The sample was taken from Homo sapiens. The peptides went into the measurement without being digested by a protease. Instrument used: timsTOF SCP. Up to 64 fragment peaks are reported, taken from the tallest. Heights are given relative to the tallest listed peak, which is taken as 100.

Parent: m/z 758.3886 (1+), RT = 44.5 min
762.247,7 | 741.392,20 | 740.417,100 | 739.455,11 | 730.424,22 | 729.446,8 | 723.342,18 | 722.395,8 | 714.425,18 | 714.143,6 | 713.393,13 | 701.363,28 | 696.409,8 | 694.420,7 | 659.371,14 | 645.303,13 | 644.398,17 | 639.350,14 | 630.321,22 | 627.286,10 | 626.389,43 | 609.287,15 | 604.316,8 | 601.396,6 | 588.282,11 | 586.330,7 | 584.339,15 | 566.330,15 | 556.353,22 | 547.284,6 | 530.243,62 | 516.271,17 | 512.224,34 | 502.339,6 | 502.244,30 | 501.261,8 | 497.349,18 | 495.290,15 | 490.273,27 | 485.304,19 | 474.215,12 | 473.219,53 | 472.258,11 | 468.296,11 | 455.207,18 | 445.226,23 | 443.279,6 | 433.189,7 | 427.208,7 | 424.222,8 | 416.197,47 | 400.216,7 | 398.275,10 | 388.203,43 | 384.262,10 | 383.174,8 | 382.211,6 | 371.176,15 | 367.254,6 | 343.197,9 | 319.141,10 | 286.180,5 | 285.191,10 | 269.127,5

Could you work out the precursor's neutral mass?
In daltons, 757.381, from (m/z − 1.00728) × 1.

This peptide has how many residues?
Its length is 9 residues.

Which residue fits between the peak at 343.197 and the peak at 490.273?
The two peaks differ by 147.076; this matches phenylalanine (F), residue mass 147.068.

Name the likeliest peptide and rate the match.
1. GPGGFGGPL: 0.98

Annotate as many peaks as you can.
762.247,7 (unassigned) | 741.392,20 (unassigned) | 740.417,100 (unassigned) | 739.455,11 (unassigned) | 730.424,22 (unassigned) | 729.446,8 (unassigned) | 723.342,18 (unassigned) | 722.395,8 (unassigned) | 714.425,18 (unassigned) | 714.143,6 (unassigned) | 713.393,13 (unassigned) | 701.363,28 (y8) | 696.409,8 (unassigned) | 694.420,7 (unassigned) | 659.371,14 (unassigned) | 645.303,13 (unassigned) | 644.398,17 (unassigned) | 639.350,14 (unassigned) | 630.321,22 (unassigned) | 627.286,10 (b8) | 626.389,43 (unassigned) | 609.287,15 (b8-18) | 604.316,8 (y7) | 601.396,6 (unassigned) | 588.282,11 (unassigned) | 586.330,7 (unassigned) | 584.339,15 (unassigned) | 566.330,15 (unassigned) | 556.353,22 (unassigned) | 547.284,6 (y6) | 530.243,62 (b7) | 516.271,17 (unassigned) | 512.224,34 (b7-18) | 502.339,6 (unassigned) | 502.244,30 (a7) | 501.261,8 (unassigned) | 497.349,18 (unassigned) | 495.290,15 (unassigned) | 490.273,27 (y5) | 485.304,19 (unassigned) | 474.215,12 (b6+i) | 473.219,53 (b6) | 472.258,11 (unassigned) | 468.296,11 (unassigned) | 455.207,18 (b6-18) | 445.226,23 (a6) | 443.279,6 (unassigned) | 433.189,7 (unassigned) | 427.208,7 (unassigned) | 424.222,8 (unassigned) | 416.197,47 (b5) | 400.216,7 (unassigned) | 398.275,10 (unassigned) | 388.203,43 (a5) | 384.262,10 (unassigned) | 383.174,8 (unassigned) | 382.211,6 (unassigned) | 371.176,15 (unassigned) | 367.254,6 (unassigned) | 343.197,9 (y4) | 319.141,10 (internal-GGFG) | 286.180,5 (y3) | 285.191,10 (unassigned) | 269.127,5 (b4)

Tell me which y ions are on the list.
y3, y4, y5, y6, y7 and y8.